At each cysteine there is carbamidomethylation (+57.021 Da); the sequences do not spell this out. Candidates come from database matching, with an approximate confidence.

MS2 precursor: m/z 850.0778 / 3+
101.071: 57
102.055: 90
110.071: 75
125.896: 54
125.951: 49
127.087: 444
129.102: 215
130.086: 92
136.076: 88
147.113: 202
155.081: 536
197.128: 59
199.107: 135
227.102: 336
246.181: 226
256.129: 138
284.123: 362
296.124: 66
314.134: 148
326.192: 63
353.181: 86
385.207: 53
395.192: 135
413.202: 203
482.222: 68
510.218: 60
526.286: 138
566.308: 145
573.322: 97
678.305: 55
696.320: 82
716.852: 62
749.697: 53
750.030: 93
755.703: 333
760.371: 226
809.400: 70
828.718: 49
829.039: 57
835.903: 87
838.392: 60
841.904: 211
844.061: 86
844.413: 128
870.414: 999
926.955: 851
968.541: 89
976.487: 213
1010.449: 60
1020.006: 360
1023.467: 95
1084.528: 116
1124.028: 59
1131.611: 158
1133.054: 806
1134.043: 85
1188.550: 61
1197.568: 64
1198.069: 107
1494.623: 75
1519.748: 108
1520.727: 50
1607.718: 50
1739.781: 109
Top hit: GPEPESVIGYSGEDYPRAAPTEVK
Match probability: 0.99
Calculated mass: 2547.2129 Da; Explained intensity: 81%; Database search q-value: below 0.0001; Observed mass: 2547.212 Da; Residues the ladder does not order: G1-P2, G12-D14, Y15-A19, P20-E22
Annotated peaks: y1 +K = 147.113 | y2 +V = 246.181 | y5 +PTE = 573.322 | y10 = 1131.611 | y10++ = 566.308 | y13++ +GED = 716.852 | y14 +S = 1519.748 | y14++ = 760.371 | y15++ +Y = 841.904 | y16++ +G = 870.414 | y17++ +I = 926.955 | y18++ +V = 976.487 | y19++ +S = 1020.006 | y20++ +E = 1084.528 | y21++ +P = 1133.054 | y21+++ = 755.703 | y22++ +E = 1197.568 | b2 +GP = 155.081 | b3 +E = 284.123 | b5 +PE = 510.218 | b7 +SV = 696.320 | b8 +I = 809.400 | y1-H2O = 129.102 | y1-NH3 = 130.086 | b7-H2O = 678.305 | a2 = 127.087 | a3 = 256.129 | a5 = 482.222 | int PT = 199.107 | int PE = 227.102 | int PES-H2O = 296.124 | int PES = 314.134 | int PESV = 413.202 | int PESVI = 526.286 | imm E = 102.055 | imm Y = 136.076 | y22++ iso1 = 1198.069

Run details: Organism(s): Homo sapiens. Conditions of this sample: material: brain; extract: sarkosyl-insoluble fraction; clinical group: Parkinson's disease; method: label-free LC-MS/MS, Q Exactive Plus. Cleaved with trypsin. Fragmentation method: HCD.